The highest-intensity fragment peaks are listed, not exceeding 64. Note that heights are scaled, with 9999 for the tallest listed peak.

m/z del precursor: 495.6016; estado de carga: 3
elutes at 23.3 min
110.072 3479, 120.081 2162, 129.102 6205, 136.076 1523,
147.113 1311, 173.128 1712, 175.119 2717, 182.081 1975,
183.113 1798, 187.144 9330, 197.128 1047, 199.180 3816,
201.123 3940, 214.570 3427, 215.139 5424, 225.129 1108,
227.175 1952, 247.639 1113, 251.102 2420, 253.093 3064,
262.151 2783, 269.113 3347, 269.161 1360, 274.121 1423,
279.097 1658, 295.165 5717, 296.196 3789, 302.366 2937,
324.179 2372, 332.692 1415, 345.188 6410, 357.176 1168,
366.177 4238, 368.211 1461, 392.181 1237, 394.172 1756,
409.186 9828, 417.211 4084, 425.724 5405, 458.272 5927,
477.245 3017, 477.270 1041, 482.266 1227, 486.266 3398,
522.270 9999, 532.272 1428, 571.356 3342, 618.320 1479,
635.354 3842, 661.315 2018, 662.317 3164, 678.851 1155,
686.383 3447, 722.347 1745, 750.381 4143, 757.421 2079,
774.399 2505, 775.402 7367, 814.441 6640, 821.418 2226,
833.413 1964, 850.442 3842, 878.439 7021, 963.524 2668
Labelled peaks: {"175.119": "y1 +R", "262.151": "y2 +S", "409.186": "y3 +M(ox)", "522.270": "y4 +I", "635.354": "y5 +L", "750.381": "y6 +D", "821.418": "y7 +A", "878.439": "y8 +G", "678.851": "y12^2+", "247.639": "b4^2+", "332.692": "b6^2+ +LG", "368.211": "b7^2+ +A", "850.442": "b8 +D", "425.724": "b8^2+", "963.524": "b9 +L", "482.266": "b9^2+", "345.188": "y3-CH4SO", "458.272": "y4-CH4SO", "571.356": "y5-CH4SO", "686.383": "y6-CH4SO", "757.421": "y7-CH4SO", "814.441": "y8-CH4SO", "477.245": "b4-NH3", "324.179": "b6-NH3^2+", "833.413": "b8-NH3", "417.211": "b8-NH3^2+", "357.176": "internal-LGAD", "366.177": "internal-LDH", "110.072": "H immonium"}
Potential peptides:
#1 KLDHLGADLIM(ox)SR - very strong, 99%
PTMs: oxidation on M11; Theoretical neutral mass: 1483.7817 Da; Precursor mass error: +0.9 ppm; Share of listed intensity explained: 52%; Backbone bonds with an ion: 10 of 12; From protein: Succinate dehydrogenase flavoprotein subunit (sdhA, A0AAN5KTJ4); Location: 314-326; Specificity: one end was not made by the enzyme

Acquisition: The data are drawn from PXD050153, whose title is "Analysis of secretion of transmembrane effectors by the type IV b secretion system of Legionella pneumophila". Organism(s): Legionella pneumophila. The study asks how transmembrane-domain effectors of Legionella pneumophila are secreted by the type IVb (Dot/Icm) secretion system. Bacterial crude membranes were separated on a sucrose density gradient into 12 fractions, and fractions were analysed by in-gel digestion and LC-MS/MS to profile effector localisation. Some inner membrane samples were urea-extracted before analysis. The peptides come from proteins digested with trypsin. Fragment spectra were generated by HCD and measured on Q Exactive.